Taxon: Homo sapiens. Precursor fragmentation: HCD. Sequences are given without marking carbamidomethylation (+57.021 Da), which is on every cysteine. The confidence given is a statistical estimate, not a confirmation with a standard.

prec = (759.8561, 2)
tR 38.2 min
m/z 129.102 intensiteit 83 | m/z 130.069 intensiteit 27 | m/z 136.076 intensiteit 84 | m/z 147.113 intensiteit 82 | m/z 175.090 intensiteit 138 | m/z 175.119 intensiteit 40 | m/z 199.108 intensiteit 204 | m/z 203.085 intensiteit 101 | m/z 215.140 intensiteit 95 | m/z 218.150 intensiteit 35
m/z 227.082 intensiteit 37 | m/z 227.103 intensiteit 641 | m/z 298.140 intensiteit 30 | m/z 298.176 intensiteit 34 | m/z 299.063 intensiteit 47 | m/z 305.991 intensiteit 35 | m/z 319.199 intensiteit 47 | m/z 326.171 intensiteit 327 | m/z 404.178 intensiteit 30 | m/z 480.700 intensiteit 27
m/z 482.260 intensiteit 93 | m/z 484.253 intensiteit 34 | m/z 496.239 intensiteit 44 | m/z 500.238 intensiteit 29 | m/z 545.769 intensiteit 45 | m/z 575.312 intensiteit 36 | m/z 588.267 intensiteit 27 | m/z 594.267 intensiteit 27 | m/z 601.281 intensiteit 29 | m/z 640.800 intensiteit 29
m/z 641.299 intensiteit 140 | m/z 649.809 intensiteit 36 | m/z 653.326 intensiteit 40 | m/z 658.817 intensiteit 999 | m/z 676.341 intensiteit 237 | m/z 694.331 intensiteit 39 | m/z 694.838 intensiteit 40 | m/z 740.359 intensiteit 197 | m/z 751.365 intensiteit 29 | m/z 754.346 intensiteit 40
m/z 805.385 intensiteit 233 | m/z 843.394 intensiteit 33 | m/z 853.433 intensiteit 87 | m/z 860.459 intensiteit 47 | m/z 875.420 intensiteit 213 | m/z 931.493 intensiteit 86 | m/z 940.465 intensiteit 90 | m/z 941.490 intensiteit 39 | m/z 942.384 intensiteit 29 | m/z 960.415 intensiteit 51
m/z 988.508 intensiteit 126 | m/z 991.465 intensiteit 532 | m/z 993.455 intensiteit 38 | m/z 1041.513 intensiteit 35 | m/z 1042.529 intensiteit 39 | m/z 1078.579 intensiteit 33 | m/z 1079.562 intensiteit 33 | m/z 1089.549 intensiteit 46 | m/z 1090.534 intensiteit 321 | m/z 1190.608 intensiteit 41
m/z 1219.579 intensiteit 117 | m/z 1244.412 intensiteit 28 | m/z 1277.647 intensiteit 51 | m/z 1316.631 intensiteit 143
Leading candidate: MAPEVWEGHYTAK
Confidence: 0.99
Mods: none
Calculated monoisotopic mass: 1517.6973 Da
Explained intensity: 69%
Fragment assignments: 129.102 y1-18; 136.076 immonium Y; 147.113 y1; 175.090 a2; 199.108 int PE-28; 203.085 b2; 218.150 y2; 227.103 int PE; 298.140 int APE; 319.199 y3; 326.171 int PEV; 482.260 y4; 496.239 y8(2+); 545.769 y9(2+); 601.281 y10-18(2+); 649.809 y11-18(2+); 658.817 y11(2+); 676.341 y6; 694.331 y12(2+); 694.838 y12(2+) isotope; 805.385 y7; 991.465 y8; 1090.534 y9; 1219.579 y10; 1316.631 y11